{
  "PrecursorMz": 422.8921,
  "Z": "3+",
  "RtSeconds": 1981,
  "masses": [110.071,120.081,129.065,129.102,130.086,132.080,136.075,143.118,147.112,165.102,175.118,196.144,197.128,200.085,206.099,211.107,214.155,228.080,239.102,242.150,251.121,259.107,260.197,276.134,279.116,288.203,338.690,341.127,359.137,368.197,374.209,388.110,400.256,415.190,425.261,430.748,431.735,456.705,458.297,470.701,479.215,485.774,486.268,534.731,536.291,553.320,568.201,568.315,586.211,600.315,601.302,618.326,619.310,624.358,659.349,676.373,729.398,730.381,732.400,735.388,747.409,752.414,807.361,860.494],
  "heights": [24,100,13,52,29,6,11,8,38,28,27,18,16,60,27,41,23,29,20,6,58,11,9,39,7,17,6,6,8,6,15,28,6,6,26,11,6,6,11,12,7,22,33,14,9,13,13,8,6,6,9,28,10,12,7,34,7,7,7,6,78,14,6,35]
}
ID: MFQIAGSRTQK [99%]
Monoisotopic mass: 1265.6550 Da
Mass error: -0.4 ppm
Cleavages seen: 6 of 10
Protein: 11S globulin (BnaC08g43570D, A0A078FAN5)
Protein positions: 186-196
Protein's organism: Brassica napus
Observed mass: 1265.654 Da
Fragment matches: 120.081 = immonium F; 129.102 = y1-18; 130.086 = y1-17; 147.112 = y1; 242.150 = int. IAG; 251.121 = a2; 279.116 = b2; 338.690 = y6(2+); 374.209 = y7(2+); 430.748 = y8(2+); 485.774 = y9-18(2+); 486.268 = y9-17(2+); 568.315 = y10(2+); 659.349 = y6-17; 676.373 = y6; 729.398 = y7-18; 730.381 = y7-17; 747.409 = y7; 860.494 = y8

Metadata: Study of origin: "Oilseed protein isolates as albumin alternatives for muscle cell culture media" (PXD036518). Alkaline extraction (pH 12.5), acid precipitation (pH 4.5), resolubilization at pH 7.2, 3 kDa ultrafiltration; DTT/IAA, S-trap trypsin digestion; nanoLC C18 100-min gradient, Orbitrap Exploris 480 DDA. The sample: organism: Brassica napus; material: rapeseed protein isolate; extract: alkaline extraction, acid precipitation, soluble at pH 7.2, ultrafiltration 3 kDa. Proteins were digested with trypsin. The instrument was Orbitrap Exploris 480, and the fragmentation method was HCD.